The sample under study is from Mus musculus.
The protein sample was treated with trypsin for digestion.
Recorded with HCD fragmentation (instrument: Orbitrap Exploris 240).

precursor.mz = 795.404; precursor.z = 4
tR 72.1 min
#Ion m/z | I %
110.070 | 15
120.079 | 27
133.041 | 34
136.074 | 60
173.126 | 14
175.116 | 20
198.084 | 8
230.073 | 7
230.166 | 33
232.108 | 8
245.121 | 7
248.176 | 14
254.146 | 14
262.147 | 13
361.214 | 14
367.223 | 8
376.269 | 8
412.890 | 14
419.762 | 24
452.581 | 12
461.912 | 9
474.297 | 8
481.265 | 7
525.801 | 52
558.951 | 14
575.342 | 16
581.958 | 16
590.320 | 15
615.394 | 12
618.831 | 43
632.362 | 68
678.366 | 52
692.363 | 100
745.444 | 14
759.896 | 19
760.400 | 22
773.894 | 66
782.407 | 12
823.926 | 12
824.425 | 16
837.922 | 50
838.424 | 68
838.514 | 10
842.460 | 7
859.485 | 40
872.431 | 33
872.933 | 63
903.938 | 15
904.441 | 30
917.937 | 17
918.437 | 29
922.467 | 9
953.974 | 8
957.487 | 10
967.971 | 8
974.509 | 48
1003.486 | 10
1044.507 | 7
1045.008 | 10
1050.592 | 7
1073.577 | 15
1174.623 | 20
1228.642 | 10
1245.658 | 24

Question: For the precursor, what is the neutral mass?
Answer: 3177.587 Da, the result of (m/z minus 1.00728) times 4.

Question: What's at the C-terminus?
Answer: Arginine (R)

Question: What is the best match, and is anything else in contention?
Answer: [TMT6plex]-HNK[TMT6plex]PDEGFYQC[Carbamidomethyl]VATVDNLGTIVSR
Posterior probability: 99%

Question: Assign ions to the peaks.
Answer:
m/z 692.363: b8++
m/z 632.362: y6
m/z 838.424: b10++ M+1
m/z 773.894: b9++
m/z 136.074: imm. Y
m/z 525.801: b5++
m/z 837.922: b10++
m/z 974.509: y9
m/z 618.831: b7++
m/z 859.485: y8
m/z 133.041: imm. C(cam)
m/z 230.166: cleaved tag
m/z 918.437: b11++ M+1
m/z 120.079: imm. F
m/z 419.762: b3++
m/z 1245.658: y12
m/z 175.116: y1
m/z 1174.623: y11
m/z 917.937: b11++
m/z 575.342: y5
m/z 1073.577: y10
m/z 110.070: imm. H
m/z 590.320: b6++
m/z 745.444: y7
m/z 558.951: b10+++
m/z 361.214: y3
m/z 412.890: b7+++
m/z 262.147: y2
m/z 838.514: b3
m/z 1228.642: y12-NH3
m/z 957.487: y9-NH3
m/z 1045.008: b14-H2O++ M+1
m/z 461.912: b8+++
m/z 367.223: b1
m/z 474.297: y4
m/z 1050.592: b5
m/z 230.073: internal DN
m/z 481.265: b2
m/z 245.121: y2-NH3
m/z 842.460: y8-NH3
m/z 1044.507: b14-H2O++

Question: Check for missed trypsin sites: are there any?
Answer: No, none.

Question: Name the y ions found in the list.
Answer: y1, y2, y3, y4, y5, y6, y7, y8, y9, y10, y11 and y12.